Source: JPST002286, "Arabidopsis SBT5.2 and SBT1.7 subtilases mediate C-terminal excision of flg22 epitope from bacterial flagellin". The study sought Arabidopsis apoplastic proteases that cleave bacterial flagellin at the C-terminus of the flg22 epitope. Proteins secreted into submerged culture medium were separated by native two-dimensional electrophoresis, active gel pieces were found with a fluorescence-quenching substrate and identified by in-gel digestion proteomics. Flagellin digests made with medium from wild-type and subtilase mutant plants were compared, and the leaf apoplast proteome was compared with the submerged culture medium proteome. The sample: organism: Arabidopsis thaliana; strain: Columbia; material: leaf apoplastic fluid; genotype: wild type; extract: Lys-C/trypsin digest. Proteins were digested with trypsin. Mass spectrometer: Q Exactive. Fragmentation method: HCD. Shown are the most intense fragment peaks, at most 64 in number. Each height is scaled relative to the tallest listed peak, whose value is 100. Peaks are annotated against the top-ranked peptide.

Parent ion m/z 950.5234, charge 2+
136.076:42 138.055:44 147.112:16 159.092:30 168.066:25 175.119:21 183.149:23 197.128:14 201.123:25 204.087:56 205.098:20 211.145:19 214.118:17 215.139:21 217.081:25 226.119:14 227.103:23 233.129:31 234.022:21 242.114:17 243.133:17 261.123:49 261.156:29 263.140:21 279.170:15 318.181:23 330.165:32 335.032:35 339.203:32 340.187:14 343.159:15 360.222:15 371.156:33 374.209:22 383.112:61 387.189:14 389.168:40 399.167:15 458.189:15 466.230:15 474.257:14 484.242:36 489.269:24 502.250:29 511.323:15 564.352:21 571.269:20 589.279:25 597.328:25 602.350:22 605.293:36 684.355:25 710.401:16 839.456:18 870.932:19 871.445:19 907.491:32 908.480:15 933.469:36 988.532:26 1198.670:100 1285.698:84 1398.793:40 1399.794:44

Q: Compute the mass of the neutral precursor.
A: First m/z − 1.00728, then × 2: 1899.032 Da.

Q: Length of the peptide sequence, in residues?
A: Peptide length = 18 residues.

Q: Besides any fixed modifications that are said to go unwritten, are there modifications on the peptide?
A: The answer is no.

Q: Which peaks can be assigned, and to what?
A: y1 +K = 147.112, y2 +N = 261.156, y3 +V = 360.222, y4 +E = 489.269, y5 +I = 602.350, y9 = 988.532, y11 +PI = 1198.670, y12 +S = 1285.698, y13 +L = 1398.793, b4 = 389.168, b5 +I = 502.250, b3-H2O = 242.114, b4-H2O = 371.156, b5-H2O = 484.242, b6-H2O = 597.328, b7-H2O = 684.355, a5 = 474.257, internal SEI = 330.165, internal EVN = 343.159, internal ISGE = 387.189, y13 13C = 1399.794

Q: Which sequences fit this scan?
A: ATSEILSPISGEIIEVNK
P(correct): 90%
Next best: none

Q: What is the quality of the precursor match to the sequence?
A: Theoretical m/z = 950.5173, thus error = +6.4 ppm.

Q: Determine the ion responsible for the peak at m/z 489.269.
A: At m/z 489.269: y4, corresponding to the last 4 residues (EVNK), charge 1+.

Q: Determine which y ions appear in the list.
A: y1, y2, y3, y4, y5, y9, y11, y12 and y13.

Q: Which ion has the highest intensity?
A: mz=1198.670; ion=y11; description=the last 11 residues (PISGEIIEVNK), charge 1+